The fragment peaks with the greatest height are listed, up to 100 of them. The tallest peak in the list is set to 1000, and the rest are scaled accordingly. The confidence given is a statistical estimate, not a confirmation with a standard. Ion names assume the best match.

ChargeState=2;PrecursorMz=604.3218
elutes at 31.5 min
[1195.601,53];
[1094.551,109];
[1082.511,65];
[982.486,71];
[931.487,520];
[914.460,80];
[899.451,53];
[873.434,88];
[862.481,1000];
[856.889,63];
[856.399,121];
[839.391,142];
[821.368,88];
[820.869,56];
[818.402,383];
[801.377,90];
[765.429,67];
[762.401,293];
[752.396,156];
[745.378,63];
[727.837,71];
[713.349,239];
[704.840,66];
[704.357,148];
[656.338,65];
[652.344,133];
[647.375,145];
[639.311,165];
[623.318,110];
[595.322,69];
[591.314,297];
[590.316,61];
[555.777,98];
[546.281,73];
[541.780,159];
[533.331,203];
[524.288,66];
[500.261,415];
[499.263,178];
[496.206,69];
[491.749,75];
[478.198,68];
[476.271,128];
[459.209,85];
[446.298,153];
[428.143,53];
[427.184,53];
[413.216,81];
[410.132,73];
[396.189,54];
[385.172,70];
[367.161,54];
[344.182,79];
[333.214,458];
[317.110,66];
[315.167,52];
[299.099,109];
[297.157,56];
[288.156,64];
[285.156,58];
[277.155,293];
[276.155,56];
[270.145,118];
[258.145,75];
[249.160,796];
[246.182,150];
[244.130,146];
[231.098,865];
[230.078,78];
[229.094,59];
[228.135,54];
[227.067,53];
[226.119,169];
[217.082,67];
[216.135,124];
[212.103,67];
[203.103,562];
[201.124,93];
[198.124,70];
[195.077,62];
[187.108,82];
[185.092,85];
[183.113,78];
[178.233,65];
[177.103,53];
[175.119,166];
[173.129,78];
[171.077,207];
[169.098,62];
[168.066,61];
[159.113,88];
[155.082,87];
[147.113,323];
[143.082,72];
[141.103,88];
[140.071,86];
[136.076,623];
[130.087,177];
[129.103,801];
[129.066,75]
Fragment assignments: y1-H2O = 129.103, a2 = 249.160, immonium Y = 136.076, y8 = 931.487, y7 = 818.402, y1 = 147.113, b2 = 277.155, y1-NH3 = 130.087, y6 = 704.357, y4 = 476.271, y9 = 1094.551, y2-H2O = 258.145, y5 = 590.316, NSI-H2O internal = 297.157, y2 = 276.155, NSI internal = 315.167
Best hit: LYLNNNSIEK
ID confidence: firm
Modified residues: none
Molecular formula: C53H86N14O18
Theoretical neutral mass: 1206.6245 Da
Cleavages seen: 8 of 9
From protein: Prolargin (PRELP, P51888)
Taxon: Homo sapiens
Measured neutral mass: 1206.629 Da
Termini: one end was not made by the enzyme
Order taken from the database: S7-I8

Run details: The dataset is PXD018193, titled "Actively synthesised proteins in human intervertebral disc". The sample derives from Homo sapiens. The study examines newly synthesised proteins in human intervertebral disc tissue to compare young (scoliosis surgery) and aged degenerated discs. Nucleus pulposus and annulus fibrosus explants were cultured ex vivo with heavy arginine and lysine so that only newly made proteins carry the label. Sample conditions: material: nucleus pulposus; treatment: ex vivo explant culture with heavy arginine and lysine in hypoxia (1% oxygen); time: 7 days; medium: arginine- and lysine-free alpha-MEM with 10% dialysed FBS, Arg6 and Lys4. Enzyme: trypsin. MS2 spectra: HCD, acquired on Orbitrap Fusion Lumos.